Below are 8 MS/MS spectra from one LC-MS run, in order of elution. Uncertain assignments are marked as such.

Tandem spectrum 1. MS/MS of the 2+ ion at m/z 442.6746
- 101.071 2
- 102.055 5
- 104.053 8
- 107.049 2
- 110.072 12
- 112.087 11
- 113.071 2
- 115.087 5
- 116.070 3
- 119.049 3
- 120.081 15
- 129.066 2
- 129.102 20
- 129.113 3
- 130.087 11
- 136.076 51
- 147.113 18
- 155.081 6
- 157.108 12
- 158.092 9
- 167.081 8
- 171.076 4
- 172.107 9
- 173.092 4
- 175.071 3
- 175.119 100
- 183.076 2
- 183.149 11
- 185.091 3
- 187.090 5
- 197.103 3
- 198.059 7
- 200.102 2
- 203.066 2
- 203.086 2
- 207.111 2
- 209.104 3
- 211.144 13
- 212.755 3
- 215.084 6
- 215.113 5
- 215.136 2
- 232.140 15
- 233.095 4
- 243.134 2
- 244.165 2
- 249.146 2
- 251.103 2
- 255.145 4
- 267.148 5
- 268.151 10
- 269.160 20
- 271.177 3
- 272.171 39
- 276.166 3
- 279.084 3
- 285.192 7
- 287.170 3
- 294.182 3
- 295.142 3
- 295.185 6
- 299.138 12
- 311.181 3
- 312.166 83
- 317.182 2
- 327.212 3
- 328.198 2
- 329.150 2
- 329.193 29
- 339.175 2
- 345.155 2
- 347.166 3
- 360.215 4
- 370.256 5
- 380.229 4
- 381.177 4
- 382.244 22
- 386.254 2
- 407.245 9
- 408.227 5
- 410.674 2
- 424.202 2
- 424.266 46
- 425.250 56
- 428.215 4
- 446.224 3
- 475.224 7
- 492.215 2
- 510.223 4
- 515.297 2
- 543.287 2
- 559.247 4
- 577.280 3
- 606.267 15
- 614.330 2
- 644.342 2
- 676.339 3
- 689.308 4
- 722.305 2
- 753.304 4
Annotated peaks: y1 +R 175.119, y2 +G 232.140, y3 +S(+27.99) 347.166, y4 +Q 475.224, y5 +M 606.267, y6 +M(+15.99) 753.304, b2 +MM(+15.99) 279.084, y1-H2O 157.108, y1-NH3 158.092, y2-NH3 215.113, y6-CH4SO 689.308, b2-CH4SO 215.084, p-CH4SO^2+ 410.674, imm. Q 101.071, imm. M 104.053, imm. R-NH3 112.087, imm. R 129.113
Best candidate: MM(+15.99)MQS(+27.99)GR
Confidence: more likely than not, 70%
Not ruled out: M(+15.99)MMQS(+27.99)GR, less likely, 20%
The site of the modification is ambiguous.

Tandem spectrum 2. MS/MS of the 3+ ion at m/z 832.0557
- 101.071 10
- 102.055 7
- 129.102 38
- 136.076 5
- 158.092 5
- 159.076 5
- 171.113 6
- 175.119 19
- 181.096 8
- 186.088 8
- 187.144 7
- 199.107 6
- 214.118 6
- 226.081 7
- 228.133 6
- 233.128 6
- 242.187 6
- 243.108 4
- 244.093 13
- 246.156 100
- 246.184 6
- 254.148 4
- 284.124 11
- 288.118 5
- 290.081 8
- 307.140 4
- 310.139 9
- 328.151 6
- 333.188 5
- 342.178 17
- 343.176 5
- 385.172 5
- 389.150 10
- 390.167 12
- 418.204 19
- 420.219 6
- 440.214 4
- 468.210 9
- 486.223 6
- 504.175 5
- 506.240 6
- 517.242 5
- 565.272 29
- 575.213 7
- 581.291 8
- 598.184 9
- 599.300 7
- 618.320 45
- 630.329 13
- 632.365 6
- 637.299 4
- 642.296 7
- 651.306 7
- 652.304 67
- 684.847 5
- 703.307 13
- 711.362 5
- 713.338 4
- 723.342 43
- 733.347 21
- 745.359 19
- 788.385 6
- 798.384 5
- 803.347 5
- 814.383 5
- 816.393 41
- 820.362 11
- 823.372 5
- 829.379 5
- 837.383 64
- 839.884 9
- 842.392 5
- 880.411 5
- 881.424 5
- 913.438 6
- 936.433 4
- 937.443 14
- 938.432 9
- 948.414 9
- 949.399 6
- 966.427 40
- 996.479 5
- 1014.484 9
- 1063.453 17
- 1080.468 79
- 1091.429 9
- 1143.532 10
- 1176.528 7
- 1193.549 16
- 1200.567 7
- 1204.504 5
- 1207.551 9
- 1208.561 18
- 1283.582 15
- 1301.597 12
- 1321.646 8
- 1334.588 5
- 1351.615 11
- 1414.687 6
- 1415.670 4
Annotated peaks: -
Best candidate: unknown

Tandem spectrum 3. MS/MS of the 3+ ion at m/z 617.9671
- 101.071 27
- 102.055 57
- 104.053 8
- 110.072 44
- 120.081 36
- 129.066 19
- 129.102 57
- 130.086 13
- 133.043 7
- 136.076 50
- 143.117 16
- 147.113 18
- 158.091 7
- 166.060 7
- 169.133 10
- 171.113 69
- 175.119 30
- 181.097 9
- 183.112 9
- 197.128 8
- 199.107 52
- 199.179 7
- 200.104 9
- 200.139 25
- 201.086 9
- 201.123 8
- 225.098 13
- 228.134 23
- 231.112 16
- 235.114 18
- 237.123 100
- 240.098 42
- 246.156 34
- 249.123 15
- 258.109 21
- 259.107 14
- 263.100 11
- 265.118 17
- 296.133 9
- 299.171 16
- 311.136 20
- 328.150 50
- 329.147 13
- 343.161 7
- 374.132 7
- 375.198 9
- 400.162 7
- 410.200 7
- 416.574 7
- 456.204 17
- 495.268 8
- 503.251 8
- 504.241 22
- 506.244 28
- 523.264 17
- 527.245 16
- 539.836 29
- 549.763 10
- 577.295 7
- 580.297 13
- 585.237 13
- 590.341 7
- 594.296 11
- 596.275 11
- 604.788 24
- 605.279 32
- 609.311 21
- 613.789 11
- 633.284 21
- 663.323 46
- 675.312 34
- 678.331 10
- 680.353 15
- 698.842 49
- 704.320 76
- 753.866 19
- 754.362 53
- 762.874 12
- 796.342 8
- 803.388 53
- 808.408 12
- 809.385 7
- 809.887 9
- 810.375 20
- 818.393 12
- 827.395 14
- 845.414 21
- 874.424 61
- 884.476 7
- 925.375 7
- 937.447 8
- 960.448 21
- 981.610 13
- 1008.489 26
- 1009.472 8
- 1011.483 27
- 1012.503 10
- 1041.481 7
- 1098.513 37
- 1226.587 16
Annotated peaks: y1 +R 175.119, y2 +A 246.156, y3 +E 375.198, y4 +E 504.241, y5 +E 633.284, y6 +A 704.320, y7 +V 803.388, y8 +A 874.424, y9 +H 1011.483, y9^2+ 506.244, y10 +S 1098.513, y10^2+ 549.763, y11 +Q 1226.587, y11^2+ 613.789, y12^2+ +V 663.323, y13^2+ +A 698.842, y14^2+ +Q 762.874, y15^2+ +E 827.395, b2 +(+27.99)-GI 199.107, b3 +E 328.150, b4 +Q 456.204, b5 +A 527.245, b7 +VQ 754.362, y1-NH3 158.091, y11-H2O^2+ 604.788, y11-NH3^2+ 605.279, y14-H2O^2+ 753.866, y15-H2O^2+ 818.393, b2-H2O 181.097, b9-H2O 960.448, a2 171.113, internal-QA 200.104, internal-VQ-CO 200.139, internal-AE 201.086, internal-SH 225.098, internal-VQ 228.134, internal-EQ-H2O 240.098, internal-EQ 258.109, internal-SHA 296.133, internal-QAV 299.171, internal-EQA-H2O 311.136, internal-EQA 329.147, imm. Q 101.071, imm. E 102.055, imm. H 110.072
Best candidate: (+27.99)-GIEQAVQSHAVAEEEAR
Confidence: more likely than not, 80%

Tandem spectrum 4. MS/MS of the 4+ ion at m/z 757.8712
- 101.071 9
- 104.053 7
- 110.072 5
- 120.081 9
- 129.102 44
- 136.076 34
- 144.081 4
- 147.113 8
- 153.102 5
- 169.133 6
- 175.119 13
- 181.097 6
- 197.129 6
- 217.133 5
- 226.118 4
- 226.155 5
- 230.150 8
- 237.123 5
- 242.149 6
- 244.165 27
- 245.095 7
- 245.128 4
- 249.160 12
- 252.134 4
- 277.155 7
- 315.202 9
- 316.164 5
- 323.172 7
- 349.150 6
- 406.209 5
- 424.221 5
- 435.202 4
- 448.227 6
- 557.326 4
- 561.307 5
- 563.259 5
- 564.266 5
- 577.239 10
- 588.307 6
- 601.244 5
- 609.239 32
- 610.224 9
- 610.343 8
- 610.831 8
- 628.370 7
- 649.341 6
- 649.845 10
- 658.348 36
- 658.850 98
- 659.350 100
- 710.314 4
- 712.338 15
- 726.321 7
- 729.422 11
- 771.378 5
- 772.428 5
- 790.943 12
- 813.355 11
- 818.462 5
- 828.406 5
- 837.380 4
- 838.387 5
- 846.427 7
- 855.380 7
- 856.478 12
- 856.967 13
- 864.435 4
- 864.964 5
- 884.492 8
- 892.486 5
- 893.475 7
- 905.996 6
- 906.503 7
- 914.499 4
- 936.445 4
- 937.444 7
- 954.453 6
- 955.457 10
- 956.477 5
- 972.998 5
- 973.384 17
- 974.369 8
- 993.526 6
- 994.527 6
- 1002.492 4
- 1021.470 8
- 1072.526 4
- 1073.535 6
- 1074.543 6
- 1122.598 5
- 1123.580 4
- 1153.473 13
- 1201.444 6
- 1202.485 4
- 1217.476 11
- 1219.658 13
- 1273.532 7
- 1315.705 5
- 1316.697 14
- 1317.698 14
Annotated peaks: y1 +R 175.119, y3 +ME 435.202, y4 +Q 563.259, y5 +Y 726.321, y6 +S 813.355, y7 +C(+57.02) 973.384, y9 +PM(+15.99) 1217.476, y9^2+ 609.239, b7 884.492, b14^2+ 790.943, b16^2+ +MV 905.996, y9-CH4SO 1153.473, y9-CH4SO^2+ 577.239, imm. Q 101.071, imm. M 104.053, imm. Y 136.076, y4 iso1 564.266, b16^2+ iso1 906.503
Best candidate: KLDREEIKPVMALGMVPM(+15.99)C(+57.02)SYQMER isolated at M+1
Confidence: highly likely, 85%
Not ruled out: KLDREEIKPVMALGMVP(+15.99)MC(+57.02)SYQMER isolated at M+1, less likely, 5%
The site of the modification is ambiguous.
Calculated monoisotopic mass: 3026.4520 Da; Protein: Carnitine O-palmitoyltransferase 1, muscle isoform (Cpt1b, Q924X2); Species: Mus musculus

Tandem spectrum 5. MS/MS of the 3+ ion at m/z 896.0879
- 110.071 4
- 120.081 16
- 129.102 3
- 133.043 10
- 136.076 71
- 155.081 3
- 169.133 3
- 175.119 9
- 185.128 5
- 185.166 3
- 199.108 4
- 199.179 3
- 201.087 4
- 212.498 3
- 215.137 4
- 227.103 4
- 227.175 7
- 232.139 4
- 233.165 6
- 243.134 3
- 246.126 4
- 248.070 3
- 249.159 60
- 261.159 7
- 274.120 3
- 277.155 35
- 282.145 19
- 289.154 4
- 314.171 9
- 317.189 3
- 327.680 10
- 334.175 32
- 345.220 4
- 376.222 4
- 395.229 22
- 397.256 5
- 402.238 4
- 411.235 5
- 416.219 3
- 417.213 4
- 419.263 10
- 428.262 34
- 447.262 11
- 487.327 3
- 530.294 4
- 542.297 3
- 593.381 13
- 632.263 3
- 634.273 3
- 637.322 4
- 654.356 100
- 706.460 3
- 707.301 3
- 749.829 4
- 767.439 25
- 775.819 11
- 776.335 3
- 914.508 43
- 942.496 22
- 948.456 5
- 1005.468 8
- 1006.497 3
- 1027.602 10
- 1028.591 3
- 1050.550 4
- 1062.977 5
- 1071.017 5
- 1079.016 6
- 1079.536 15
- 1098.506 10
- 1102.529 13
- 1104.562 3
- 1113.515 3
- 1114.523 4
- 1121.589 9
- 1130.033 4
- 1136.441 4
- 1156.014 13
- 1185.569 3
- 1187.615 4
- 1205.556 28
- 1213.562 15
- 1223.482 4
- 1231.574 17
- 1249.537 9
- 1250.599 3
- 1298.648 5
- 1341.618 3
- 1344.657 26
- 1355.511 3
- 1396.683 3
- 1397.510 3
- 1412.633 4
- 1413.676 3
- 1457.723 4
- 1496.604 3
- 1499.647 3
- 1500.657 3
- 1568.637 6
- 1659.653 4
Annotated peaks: y1 +R 175.119, y2 +G 232.139, y4 +PV 428.262, y6 +PE 654.356, y6^2+ 327.680, y7 +L 767.439, y8 +F 914.508, y9 +I 1027.602, y10 +C(+57.02) 1187.615, y17^2+ 1005.468, y18^2+ +D 1062.977, y19^2+ +A 1098.506, y20^2+ +D 1156.014, y21^2+ +V 1205.556, b2 +YI 277.155, b3 +V 376.222, b8 948.456, b11 +S(+27.99)GE 1249.537, b13 +YS 1499.647, b14 +C(+57.02) 1659.653, y4-NH3 411.235, y6-NH3 637.322, a2 249.159, internal-PE-CO 199.108, internal-PE 227.103, internal-IF-CO 233.165, internal-C(+57.02)I-CO 246.126, internal-SC(+57.02) 248.070, internal-IF 261.159, internal-C(+57.02)I 274.120, imm. F 120.081, imm. C(cam) 133.043, imm. Y 136.076, b13 iso1 1500.657
Best candidate: YIVDADDRS(+27.99)GEYSC(+57.02)IFLPEPVGR
Confidence: more likely than not, 80%

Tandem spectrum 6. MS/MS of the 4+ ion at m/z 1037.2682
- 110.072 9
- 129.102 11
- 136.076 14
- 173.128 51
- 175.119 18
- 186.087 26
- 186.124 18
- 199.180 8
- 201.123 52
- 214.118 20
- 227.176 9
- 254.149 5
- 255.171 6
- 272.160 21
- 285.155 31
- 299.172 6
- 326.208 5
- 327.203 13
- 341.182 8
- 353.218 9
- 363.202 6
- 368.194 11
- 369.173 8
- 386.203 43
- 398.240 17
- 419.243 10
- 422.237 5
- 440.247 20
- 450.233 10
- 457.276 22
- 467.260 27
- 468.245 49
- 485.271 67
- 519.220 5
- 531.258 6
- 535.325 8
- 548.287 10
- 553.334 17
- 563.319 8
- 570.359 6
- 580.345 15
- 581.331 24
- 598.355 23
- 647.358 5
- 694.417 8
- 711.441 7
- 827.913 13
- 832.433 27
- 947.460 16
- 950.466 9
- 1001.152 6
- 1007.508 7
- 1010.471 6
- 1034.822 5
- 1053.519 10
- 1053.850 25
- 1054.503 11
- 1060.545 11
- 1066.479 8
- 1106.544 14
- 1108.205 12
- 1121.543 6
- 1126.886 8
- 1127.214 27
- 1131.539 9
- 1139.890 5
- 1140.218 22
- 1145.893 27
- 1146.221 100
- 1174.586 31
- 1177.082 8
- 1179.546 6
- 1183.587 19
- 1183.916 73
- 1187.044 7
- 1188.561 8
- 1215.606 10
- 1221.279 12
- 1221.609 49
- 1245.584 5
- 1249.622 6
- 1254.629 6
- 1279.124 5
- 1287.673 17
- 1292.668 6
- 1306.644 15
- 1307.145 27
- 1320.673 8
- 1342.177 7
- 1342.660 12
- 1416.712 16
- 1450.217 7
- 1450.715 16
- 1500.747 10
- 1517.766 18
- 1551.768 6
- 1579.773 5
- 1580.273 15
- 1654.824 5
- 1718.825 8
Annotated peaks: y1 +R 175.119, y3 +MI 419.243, y4 +E 548.287, y5 +V 647.358, y7 +NA 832.433, y8 +D 947.460, y9 +L 1060.545, y10 +N 1174.586, y11 +I 1287.673, y12 +E 1416.712, y13 +T 1517.766, y14 +H 1654.824, y14^2+ 827.913, y17^2+ +SGT 950.466, y22^2+ 1249.622, y24^2+ +GG 1306.644, y25^2+ +A 1342.177, y27^2+ +S(+27.99)T 1450.217, y30^2+ +GTT 1579.773, y30^3+ 1053.519, y34^3+ 1183.587, y35^3+ +I 1221.279, b2 +SL 201.123, b3 +A 272.160, b4 +N 386.203, b5 +V 485.271, b6 +I 598.355, b7 +L 711.441, y4-NH3 531.258, b3-H2O 254.149, b4-H2O 368.194, b4-NH3 369.173, b5-H2O 467.260, b5-NH3 468.245, b6-H2O 580.345, b6-NH3 581.331, b7-NH3 694.417, a2 173.128, a5 457.276, a6 570.359, internal-AN 186.087, internal-GK 186.124, internal-IL-CO 199.180, internal-NV 214.118, internal-IL 227.176, internal-ANV 285.155, internal-LAN 299.172, internal-NVI 327.203, internal-LANV 398.240, imm. H 110.072, imm. Y 136.076, y30^3+ iso1 1053.850, y34^3+ iso1 1183.916, y35^3+ iso1 1221.609, y24^2+ iso1 1307.145, y27^2+ iso1 1450.715, y30^2+ iso1 1580.273
Best candidate: SLANVILGGYGTTS(+27.99)TAGGKPMEISGTHTEINLDNAVEMIR
Confidence: less likely, 35%
Not ruled out: SLANVILGGYGTTST(+27.99)AGGKPMEISGTHTEINLDNAVEMIR, less likely, 20%; SLANVILGGYGT(+27.99)TSTAGGKPMEISGTHTEINLDNAVEMIR, less likely, 15%; SLANVILGGYGTT(+27.99)STAGGKPMEISGTHTEINLDNAVEMIR, less likely, 10%
The site of the modification is ambiguous.
Protein: NAD(P) transhydrogenase, mitochondrial (Nnt, Q61941); Species: Mus musculus

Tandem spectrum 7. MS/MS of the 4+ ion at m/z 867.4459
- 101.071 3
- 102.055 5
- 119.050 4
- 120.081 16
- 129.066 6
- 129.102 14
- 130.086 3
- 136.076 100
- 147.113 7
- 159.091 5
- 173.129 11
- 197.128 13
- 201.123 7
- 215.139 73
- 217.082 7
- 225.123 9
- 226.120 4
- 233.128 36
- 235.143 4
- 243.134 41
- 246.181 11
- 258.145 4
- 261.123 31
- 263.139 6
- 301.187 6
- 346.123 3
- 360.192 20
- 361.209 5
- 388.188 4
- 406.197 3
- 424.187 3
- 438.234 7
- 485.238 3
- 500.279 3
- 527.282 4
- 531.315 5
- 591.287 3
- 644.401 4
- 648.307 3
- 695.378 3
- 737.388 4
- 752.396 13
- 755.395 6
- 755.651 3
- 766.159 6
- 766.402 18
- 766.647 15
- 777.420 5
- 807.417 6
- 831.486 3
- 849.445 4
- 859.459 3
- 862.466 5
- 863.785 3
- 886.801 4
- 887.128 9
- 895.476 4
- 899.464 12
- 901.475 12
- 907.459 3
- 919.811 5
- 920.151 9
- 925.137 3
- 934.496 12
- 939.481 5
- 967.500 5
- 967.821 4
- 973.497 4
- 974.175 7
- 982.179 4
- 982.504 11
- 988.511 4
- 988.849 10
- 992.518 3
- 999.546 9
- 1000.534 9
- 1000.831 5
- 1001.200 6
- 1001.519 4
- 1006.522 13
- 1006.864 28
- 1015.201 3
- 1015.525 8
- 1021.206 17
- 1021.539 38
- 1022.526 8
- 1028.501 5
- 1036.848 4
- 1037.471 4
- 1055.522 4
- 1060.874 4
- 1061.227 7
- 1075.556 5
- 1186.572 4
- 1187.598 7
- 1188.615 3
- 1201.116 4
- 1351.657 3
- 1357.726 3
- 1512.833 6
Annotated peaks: y2 +KV 246.181, y3 +D 361.209, y5 +GL 531.315, y6 +L 644.401, y9 +PEE 999.546, y9^2+ 500.279, y11 +ST 1187.598, y13 +GI 1357.726, y23^3+ 863.785, y24^3+ +I 901.475, y25^3+ +V 934.496, y26^3+ +Y 988.849, y27^3+ +P 1021.206, y28^3+ +Y 1075.556, b2 +EI 243.134, b3 +Y 406.197, b8 1006.522, b17^2+ 1055.522, y9-NH3 982.504, b2-H2O 225.123, b3-H2O 388.188, b4-H2O 485.238, b5-H2O 648.307, b8-H2O 988.511, a1 102.055, a2 215.139, internal-IS-CO 173.129, internal-IS 201.123, internal-YP-CO 233.128, internal-YV-CO 235.143, internal-GIS 258.145, internal-YP 261.123, internal-YV 263.139, internal-PYV 360.192, internal-YPY 424.187, imm. Q 101.071, imm. Y 136.076, y27^3+ iso1 1021.539
Best candidate: EIYPYVIQELRPTLNELGISTPEELGLDKV + a calcium ion in place of two protons (+37.947 Da) (site open)
Confidence: about even, 40%

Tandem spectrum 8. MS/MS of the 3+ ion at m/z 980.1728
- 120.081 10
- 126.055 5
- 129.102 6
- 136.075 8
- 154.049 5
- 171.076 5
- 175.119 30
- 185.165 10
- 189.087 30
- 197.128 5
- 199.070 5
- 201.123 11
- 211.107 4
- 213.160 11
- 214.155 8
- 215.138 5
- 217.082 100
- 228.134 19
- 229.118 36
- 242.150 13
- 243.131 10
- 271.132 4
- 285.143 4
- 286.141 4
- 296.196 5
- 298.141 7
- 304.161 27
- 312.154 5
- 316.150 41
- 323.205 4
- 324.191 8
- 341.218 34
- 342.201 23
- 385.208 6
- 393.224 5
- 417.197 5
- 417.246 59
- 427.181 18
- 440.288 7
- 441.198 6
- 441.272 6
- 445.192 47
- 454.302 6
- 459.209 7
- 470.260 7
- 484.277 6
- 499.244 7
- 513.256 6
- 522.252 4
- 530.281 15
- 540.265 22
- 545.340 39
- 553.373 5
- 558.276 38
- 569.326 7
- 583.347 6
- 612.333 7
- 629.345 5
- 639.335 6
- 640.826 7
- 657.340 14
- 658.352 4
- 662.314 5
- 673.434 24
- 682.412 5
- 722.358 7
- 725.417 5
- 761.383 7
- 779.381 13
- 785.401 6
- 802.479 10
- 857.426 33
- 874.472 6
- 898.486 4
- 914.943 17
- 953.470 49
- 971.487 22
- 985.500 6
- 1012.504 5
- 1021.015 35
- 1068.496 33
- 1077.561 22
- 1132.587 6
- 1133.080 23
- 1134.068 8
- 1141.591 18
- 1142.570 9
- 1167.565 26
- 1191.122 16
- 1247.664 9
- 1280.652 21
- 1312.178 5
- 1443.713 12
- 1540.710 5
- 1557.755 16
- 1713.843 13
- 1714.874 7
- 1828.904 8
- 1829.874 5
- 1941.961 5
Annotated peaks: y1 +R 175.119, y2 +E 304.161, y3 +L 417.246, y4 +K 545.340, y5 +K 673.434, y6 +E 802.479, y7 +C(+47.98) 953.470, y8 +D 1068.496, y9 +V 1167.565, y10 +L 1280.652, y10^2+ 640.826, y11 +Y 1443.713, y11^2+ 722.358, y12 +N 1557.755, y12^2+ 779.381, y14 +GV 1713.843, y14^2+ 857.426, y15^2+ +D 914.943, y16 +I 1941.961, y16^2+ 971.487, y17^2+ +V 1021.015, y18^2+ +I 1077.561, y19^2+ +Q 1141.591, y20^2+ +V 1191.122, y21^2+ +L 1247.664, y22^2+ +E 1312.178, b2 +SE 217.082, b3 +V 316.150, b4 +E 445.192, b5 +L 558.276, b6 +V 657.340, b7 +Q 785.401, b8 +I 898.486, y17-NH3^2+ 1012.504, y19-H2O^2+ 1132.587, y19-NH3^2+ 1133.080, b2-H2O 199.070, b3-H2O 298.141, b4-H2O 427.181, b5-H2O 540.265, b6-H2O 639.335, a2 189.087, a4 417.197, a5 530.281, a6 629.345, internal-LV-CO 185.165, internal-EV-CO 201.123, internal-EV-H2O 211.107, internal-LV 213.160, internal-QI-CO 214.155, internal-EL-CO 215.138, internal-VQ 228.134, internal-EV 229.118, internal-QI 242.150, internal-EL 243.131, internal-IDG 286.141, internal-VEL-H2O 324.191, internal-LVQ 341.218, internal-VEL 342.201, internal-VIDG 385.208, internal-VQIV 440.288, internal-VELV 441.272, internal-LVQI 454.302, internal-ELVQ 470.260, imm. Y 136.075
Best candidate: SEVELVQIVIDGVNYLVDC(+47.98)EKKLER
Confidence: highly likely, 90%
Calculated monoisotopic mass: 2937.5005 Da; Protein: Creatine kinase S-type, mitochondrial (Ckmt2, Q6P8J7); Species: Mus musculus

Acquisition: Biological source: Mus musculus. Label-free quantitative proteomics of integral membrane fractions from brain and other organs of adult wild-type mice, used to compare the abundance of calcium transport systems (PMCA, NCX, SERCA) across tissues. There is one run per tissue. Protease used: trypsin.